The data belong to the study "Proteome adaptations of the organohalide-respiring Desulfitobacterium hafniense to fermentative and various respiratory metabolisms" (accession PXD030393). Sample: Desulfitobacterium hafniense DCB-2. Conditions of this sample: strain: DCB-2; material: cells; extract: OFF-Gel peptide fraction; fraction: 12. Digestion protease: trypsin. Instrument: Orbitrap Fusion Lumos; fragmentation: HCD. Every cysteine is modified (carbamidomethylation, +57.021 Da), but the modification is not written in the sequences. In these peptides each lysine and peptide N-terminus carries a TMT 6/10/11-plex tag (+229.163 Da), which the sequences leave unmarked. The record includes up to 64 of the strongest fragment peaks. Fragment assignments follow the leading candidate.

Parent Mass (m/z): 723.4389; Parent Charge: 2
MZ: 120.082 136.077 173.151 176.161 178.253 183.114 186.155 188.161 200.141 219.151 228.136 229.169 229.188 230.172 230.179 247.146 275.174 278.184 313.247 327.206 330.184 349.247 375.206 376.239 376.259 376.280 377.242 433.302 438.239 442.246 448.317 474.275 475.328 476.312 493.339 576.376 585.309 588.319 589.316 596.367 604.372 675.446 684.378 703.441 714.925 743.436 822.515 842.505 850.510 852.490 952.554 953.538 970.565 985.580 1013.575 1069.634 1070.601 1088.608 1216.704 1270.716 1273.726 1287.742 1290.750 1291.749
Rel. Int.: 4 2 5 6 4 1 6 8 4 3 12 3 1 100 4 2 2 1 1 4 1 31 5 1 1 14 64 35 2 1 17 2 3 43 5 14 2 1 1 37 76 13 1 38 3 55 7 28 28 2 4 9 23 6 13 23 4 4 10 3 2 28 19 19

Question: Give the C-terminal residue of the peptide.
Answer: Residue: lysine (K).

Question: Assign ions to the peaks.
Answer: [(230.172, "whole tag"), (604.372, "b3"), (377.242, "b1"), (743.436, "y4"), (476.312, "b2"), (703.441, "b4"), (596.367, "y3"), (433.302, "y2"), (349.247, "a1"), (850.510, "b5"), (842.505, "y5"), (970.565, "y6"), (1069.634, "y7"), (448.317, "a2"), (376.280, "y1"), (576.376, "a3"), (675.446, "a4"), (1013.575, "b6"), (228.136, "int(VQ)"), (953.538, "y6-NH3"), (822.515, "a5"), (985.580, "a6"), (375.206, "int(QVF)"), (120.082, "Imm-F"), (327.206, "int(VQV)"), (1070.601, "b7"), (200.141, "int(VQ-CO)"), (714.925, "prec-NH3++"), (219.151, "int(VF-CO)"), (136.077, "Imm-Y"), (474.275, "int(VQVF)"), (247.146, "int(VF)")]

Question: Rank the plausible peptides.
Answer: FVQVFYGK
Probability: 0.99

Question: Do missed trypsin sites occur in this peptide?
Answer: Count: 0.

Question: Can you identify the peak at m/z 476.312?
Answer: The ion b2 gives the peak at m/z 476.312; it corresponds to the first 2 residues (FV), charge 1+.